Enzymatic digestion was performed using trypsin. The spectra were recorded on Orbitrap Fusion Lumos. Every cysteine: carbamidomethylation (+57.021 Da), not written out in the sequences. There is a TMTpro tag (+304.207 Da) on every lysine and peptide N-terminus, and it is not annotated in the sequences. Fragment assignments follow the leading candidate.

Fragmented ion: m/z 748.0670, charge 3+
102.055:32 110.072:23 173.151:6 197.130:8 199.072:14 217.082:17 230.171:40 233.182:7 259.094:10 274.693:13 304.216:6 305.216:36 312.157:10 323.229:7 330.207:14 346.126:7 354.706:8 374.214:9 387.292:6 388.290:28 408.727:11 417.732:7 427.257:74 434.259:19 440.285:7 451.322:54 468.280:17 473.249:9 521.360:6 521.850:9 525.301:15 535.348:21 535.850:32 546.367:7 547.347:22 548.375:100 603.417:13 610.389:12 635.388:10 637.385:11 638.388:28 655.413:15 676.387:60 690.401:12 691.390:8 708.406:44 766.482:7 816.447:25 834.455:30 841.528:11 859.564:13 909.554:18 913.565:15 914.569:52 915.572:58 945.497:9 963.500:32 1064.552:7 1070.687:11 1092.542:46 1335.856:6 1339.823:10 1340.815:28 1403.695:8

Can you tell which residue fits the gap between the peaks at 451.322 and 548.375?
The spacing comes out at 97.053. That corresponds to proline (P), residue mass 97.053.

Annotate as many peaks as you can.
y1+ = 451.32, y2+ = 548.38, y2++ = 274.69, y3+ = 708.41, y3++ = 354.71, b1+ = 434.26, b2+ = 547.35, b3+ = 676.39, b5+ = 834.46, b6+ = 963.50, b7+ = 1092.54, y3-H2O+ = 690.40, b5-H2O+ = 816.45, b6-H2O+ = 945.50, b10-H2O+ = 1403.70, a7+ = 1064.55, SEE internal = 346.13, imm E = 102.06, whole tag = 305.22

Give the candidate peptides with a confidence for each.
ELEASEELDTICPK
Probability correct: 0.99
Apparently also in the isolation window: YGLKPPTL/2 at m/z 748.97, with y4+ = 427.26, b2+ = 525.30, b3+ = 638.39, y5+ = 859.56, b4+ = 1070.69